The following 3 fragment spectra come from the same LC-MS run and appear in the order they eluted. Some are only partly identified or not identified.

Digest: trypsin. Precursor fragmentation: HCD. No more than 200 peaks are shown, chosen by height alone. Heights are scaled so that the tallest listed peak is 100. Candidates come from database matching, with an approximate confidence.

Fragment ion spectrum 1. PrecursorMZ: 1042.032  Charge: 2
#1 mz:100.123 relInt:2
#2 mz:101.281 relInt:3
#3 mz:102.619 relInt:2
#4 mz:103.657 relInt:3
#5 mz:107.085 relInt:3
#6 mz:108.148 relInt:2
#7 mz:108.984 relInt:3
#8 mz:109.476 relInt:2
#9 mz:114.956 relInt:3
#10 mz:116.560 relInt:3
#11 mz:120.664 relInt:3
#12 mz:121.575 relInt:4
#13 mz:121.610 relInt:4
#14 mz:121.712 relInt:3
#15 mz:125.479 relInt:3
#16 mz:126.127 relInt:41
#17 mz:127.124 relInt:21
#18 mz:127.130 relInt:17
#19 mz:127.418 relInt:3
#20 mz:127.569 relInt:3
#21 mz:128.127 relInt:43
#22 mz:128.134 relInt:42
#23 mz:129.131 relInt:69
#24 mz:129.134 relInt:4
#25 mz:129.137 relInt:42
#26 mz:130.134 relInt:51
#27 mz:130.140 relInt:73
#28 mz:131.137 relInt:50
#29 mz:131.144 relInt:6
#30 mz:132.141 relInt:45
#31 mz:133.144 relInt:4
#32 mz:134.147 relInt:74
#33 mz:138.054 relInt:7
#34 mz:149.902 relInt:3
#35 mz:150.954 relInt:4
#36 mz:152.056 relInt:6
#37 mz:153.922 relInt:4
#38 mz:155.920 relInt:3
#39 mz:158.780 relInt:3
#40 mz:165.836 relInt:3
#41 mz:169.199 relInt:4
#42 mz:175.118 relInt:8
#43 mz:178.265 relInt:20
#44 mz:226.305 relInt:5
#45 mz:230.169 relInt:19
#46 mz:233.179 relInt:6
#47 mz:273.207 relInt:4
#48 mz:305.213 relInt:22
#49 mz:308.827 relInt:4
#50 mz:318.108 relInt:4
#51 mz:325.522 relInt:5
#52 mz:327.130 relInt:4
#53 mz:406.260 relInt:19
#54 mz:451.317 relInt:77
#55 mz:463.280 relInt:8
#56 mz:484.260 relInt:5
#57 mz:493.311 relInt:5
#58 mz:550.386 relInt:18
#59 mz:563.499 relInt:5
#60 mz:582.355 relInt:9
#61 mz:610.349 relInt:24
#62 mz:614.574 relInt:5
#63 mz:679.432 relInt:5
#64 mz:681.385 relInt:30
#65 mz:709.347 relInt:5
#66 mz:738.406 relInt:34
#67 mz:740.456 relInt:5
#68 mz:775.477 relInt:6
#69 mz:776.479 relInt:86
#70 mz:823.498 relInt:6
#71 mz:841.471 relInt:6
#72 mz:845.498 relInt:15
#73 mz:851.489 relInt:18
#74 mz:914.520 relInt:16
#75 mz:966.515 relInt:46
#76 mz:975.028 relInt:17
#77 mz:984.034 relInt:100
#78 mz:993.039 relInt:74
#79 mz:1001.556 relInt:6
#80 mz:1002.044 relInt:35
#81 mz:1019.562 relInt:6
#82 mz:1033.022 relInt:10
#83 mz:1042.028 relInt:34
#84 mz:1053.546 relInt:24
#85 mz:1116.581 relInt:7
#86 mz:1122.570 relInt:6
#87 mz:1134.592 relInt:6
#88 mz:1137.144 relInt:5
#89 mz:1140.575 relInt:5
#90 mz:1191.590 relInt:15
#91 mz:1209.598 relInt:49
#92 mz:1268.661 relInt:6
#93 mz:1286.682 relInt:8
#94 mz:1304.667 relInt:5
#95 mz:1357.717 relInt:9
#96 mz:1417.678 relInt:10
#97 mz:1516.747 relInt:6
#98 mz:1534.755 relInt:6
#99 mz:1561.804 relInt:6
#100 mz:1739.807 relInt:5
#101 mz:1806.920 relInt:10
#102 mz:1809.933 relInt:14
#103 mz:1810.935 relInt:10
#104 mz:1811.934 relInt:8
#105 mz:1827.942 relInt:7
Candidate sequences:
* (+304.21)-TGFAGIDSSS(+79.97)PEVK(+304.21): 0.99
Bonds covered: 13 of 13
Cleavage: one end was not made by the enzyme
Assignments: y4 at 776.479, y1 at 451.317, reporter ion at 134.147, prec-H3PO4(2+) at 993.039, reporter ion at 130.140, reporter ion at 129.131, reporter ion at 130.134, reporter ion at 131.137, b10-H3PO4 at 1209.598, b7 at 966.515, reporter ion at 132.141, reporter ion at 128.127, reporter ion at 129.137, reporter ion at 128.134, reporter ion at 126.127, prec(2+) at 1042.028, b5 at 738.406, b4 at 681.385, b3 at 610.349, b8 at 1053.546, cleaved tag at 305.213, reporter ion at 127.124, b1 at 406.260, b6 at 851.489, y2 at 550.386, reporter ion at 127.130, y5-H3PO4 at 845.498, prec-H2O(2+) at 1033.022, a3 at 582.355, b2 at 463.280, b9-H2O at 1122.570, b13-H3PO4 at 1534.755, reporter ion at 131.144, y7-H3PO4 at 1019.562, a6 at 823.498, y8-H3PO4 at 1134.592, b9 at 1140.575, y3 at 679.432, reporter ion at 129.134, reporter ion at 133.144

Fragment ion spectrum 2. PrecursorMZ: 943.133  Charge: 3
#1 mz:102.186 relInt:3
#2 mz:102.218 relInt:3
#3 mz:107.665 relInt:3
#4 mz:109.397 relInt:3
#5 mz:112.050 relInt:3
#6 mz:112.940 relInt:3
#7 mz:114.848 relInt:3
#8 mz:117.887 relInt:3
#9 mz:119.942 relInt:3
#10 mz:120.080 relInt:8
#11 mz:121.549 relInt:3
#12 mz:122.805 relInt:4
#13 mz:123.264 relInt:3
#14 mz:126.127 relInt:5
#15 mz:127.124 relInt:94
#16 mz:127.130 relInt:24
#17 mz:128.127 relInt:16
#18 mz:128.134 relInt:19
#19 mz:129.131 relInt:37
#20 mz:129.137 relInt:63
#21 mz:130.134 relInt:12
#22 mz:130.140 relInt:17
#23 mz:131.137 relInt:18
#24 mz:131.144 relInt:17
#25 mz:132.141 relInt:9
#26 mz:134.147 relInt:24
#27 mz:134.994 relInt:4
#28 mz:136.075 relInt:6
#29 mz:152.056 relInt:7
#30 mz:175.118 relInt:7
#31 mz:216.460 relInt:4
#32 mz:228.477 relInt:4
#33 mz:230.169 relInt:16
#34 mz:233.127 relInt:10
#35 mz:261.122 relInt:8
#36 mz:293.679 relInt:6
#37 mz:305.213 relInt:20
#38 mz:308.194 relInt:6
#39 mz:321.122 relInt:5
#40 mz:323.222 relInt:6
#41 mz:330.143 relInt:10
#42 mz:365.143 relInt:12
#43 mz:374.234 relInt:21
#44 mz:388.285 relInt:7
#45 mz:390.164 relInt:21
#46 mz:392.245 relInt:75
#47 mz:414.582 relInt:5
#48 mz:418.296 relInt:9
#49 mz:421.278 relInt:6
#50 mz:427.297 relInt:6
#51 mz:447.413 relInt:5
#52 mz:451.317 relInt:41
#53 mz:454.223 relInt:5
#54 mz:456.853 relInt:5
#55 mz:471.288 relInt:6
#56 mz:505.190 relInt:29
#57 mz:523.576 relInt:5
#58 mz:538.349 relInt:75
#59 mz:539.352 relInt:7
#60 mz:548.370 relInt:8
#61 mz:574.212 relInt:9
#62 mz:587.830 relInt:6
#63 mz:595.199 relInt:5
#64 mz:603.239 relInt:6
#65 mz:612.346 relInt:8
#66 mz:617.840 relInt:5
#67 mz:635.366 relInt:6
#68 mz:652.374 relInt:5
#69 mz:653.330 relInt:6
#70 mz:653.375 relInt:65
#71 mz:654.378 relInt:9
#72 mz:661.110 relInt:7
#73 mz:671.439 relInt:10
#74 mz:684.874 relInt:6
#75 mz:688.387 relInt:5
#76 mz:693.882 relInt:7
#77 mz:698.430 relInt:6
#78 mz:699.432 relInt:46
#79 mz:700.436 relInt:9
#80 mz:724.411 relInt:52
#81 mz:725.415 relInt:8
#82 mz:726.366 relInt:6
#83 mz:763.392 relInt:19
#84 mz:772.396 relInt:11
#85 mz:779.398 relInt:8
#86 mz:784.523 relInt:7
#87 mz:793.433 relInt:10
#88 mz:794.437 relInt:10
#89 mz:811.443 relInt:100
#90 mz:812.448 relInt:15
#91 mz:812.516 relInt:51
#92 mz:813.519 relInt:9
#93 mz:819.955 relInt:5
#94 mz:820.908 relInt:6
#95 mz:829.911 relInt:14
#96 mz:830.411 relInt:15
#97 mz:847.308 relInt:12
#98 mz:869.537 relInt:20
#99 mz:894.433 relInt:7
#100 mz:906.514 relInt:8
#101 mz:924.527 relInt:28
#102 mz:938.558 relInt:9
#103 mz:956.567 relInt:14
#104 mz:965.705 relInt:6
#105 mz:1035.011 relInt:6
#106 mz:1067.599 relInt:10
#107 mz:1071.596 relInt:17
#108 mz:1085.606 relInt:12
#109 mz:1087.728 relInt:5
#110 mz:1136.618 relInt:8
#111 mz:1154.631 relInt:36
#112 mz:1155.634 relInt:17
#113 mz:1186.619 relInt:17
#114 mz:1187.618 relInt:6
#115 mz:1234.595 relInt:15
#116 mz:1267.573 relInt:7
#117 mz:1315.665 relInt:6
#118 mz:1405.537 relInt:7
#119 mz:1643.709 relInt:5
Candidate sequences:
* (+304.21)-SPPLLGSES(+79.97)PYEDFLSADSK(+304.21): 0.99
Bonds covered: 15 of 19
Assignments: y5 at 811.443, reporter ion at 127.124, y2 at 538.349, b1 at 392.245, y3 at 653.375, reporter ion at 129.137, y4 at 724.411, b5 at 812.516, b4 at 699.432, y1 at 451.317, reporter ion at 129.131, b9-H3PO4 at 1154.631, PYED internal at 505.190, y6 at 924.527, reporter ion at 127.130, reporter ion at 134.147, PYE internal at 390.164, cleaved tag at 305.213, b6 at 869.537, reporter ion at 128.134, reporter ion at 131.137, y7 at 1071.596, reporter ion at 130.140, y8 at 1186.619, b9-H3PO4 13C at 1155.634, reporter ion at 131.144, reporter ion at 128.127, y5 13C at 812.448, b9-H2O at 1234.595, b7 at 956.567, b8 at 1085.606, reporter ion at 130.134, PY-CO internal at 233.127, y5-H2O 13C at 794.437, a4 at 671.439, y5-H2O at 793.433, b8-H2O at 1067.599, b4 13C at 700.436, reporter ion at 132.141, b5 13C at 813.519, y3 13C at 654.378, b7-H2O at 938.558, imm. F at 120.080, y4 13C at 725.415, y6-H2O at 906.514, PY internal at 261.122, y2 13C at 539.352, a5 at 784.523, imm. Y at 136.075, y8 13C at 1187.618, y3-H2O at 635.366, PPLL internal at 421.278, y9 at 1315.665, b2-H2O at 471.288, PPL internal at 308.194, reporter ion at 126.127

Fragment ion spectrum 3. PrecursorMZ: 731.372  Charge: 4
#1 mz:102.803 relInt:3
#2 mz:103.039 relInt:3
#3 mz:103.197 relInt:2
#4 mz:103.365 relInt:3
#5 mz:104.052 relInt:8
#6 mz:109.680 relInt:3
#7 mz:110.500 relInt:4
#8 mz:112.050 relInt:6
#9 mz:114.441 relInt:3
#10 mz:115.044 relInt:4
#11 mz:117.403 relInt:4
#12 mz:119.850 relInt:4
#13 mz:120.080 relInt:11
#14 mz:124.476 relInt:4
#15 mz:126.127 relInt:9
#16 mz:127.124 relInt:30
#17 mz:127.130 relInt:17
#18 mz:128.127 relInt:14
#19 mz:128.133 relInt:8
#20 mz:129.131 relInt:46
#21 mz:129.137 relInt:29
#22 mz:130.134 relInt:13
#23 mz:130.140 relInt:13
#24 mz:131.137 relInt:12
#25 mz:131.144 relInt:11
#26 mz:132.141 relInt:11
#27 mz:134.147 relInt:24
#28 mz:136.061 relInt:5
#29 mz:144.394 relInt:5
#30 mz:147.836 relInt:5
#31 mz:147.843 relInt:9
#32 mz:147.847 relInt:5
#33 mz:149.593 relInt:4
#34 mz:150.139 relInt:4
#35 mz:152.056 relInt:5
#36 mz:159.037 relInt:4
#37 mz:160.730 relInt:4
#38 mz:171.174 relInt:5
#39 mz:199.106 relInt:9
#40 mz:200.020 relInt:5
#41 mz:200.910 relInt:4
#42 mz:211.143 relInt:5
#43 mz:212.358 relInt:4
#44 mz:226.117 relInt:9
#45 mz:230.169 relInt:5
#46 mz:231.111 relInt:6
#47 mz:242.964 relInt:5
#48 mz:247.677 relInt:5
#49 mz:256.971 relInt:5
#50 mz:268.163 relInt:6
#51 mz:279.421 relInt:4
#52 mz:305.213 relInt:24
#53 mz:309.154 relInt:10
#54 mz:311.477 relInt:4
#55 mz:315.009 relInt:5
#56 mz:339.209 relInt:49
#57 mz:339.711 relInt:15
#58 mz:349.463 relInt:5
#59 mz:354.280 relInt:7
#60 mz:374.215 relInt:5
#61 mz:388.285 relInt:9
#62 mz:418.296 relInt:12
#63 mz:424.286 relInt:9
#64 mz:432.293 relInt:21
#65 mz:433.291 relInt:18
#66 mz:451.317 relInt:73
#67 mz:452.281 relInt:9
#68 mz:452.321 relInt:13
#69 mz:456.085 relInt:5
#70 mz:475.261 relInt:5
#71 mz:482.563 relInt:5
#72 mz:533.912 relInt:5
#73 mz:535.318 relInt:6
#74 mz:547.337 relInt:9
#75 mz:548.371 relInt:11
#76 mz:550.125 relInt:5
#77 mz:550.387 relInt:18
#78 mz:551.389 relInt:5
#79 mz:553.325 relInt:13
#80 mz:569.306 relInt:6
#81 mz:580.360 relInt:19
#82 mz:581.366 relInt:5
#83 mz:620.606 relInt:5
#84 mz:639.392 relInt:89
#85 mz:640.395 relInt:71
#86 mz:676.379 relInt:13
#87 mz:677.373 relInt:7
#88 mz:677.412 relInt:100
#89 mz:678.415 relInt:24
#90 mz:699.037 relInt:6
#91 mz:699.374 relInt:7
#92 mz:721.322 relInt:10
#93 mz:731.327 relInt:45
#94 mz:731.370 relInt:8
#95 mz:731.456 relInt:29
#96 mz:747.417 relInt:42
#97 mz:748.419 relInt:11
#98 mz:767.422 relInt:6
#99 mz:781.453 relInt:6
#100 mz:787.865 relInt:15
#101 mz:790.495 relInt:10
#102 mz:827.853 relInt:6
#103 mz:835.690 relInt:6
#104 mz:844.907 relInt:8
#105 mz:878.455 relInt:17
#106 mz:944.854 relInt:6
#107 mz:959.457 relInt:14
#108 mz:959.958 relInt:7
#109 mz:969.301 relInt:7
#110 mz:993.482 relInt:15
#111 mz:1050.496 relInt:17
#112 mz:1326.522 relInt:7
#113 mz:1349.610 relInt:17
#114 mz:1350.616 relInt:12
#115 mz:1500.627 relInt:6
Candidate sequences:
* (+304.21)-IEEAMDGSET(+79.97)PQLFTVLPEK(+304.21): 0.70
* (+304.21)-IEEAMDGS(+79.97)ETPQLFTVLPEK(+304.21): 0.25
These differ only in where the modification sits.
Assignments, taking the likeliest candidate: y3 at 677.412, y1 at 451.317, y3(2+) at 339.209, reporter ion at 129.131, b4 at 747.417, reporter ion at 127.124, reporter ion at 129.137, y3 13C at 678.415, cleaved tag at 305.213, reporter ion at 134.147, y2 at 580.360, b10-H3PO4 at 1349.610, b5 at 878.455, b7 at 1050.496, reporter ion at 127.130, y3(2+) 13C at 339.711, b6 at 993.482, reporter ion at 128.127, reporter ion at 130.140, b3 at 676.379, reporter ion at 130.134, y1 13C at 452.321, reporter ion at 131.137, b10-H3PO4 13C at 1350.616, b1 at 418.296, reporter ion at 131.144, reporter ion at 132.141, b4 13C at 748.419, imm. F at 120.080, y4 at 790.495, b2 at 547.337, reporter ion at 126.127, PQ internal at 226.117, prec(4+) at 731.370, reporter ion at 128.133, imm. M at 104.052, LP internal at 211.143, y2 13C at 581.366